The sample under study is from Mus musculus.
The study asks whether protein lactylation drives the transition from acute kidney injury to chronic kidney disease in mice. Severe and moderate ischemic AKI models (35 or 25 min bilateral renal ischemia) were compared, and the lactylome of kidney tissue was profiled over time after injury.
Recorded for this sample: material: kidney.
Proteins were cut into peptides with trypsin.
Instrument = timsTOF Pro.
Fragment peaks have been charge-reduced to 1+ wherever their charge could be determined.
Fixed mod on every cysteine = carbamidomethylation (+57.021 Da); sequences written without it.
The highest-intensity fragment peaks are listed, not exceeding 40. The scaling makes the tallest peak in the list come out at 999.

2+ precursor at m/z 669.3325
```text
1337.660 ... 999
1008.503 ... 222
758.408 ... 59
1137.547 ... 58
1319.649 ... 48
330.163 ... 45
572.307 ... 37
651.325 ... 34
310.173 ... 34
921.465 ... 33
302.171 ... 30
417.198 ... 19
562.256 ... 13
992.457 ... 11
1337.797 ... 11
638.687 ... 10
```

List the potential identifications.
K[+72.0211]ESYSVYVYK
Confidence in the match: very likely

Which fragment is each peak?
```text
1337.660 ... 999 prec
1008.503 ... 222 y8
758.408 ... 59 y6
1137.547 ... 58 y9
1319.649 ... 48 unassigned
330.163 ... 45 b2
572.307 ... 37 y4
651.325 ... 34 unassigned
310.173 ... 34 y2
921.465 ... 33 y7
302.171 ... 30 a2
417.198 ... 19 b3
562.256 ... 13 b4-H2O
992.457 ... 11 unassigned
1337.797 ... 11 unassigned
638.687 ... 10 unassigned
```

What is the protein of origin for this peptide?
Histone H2B type 1-C/E/G (H2bc4, Q6ZWY9), residues 35 to 44; number of other genes with the same peptide: 12.

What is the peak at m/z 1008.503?
m/z 1008.503: y8, the last 8 residues (SYSVYVYK), charge 1+.

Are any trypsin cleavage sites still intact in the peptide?
No missed cleavages.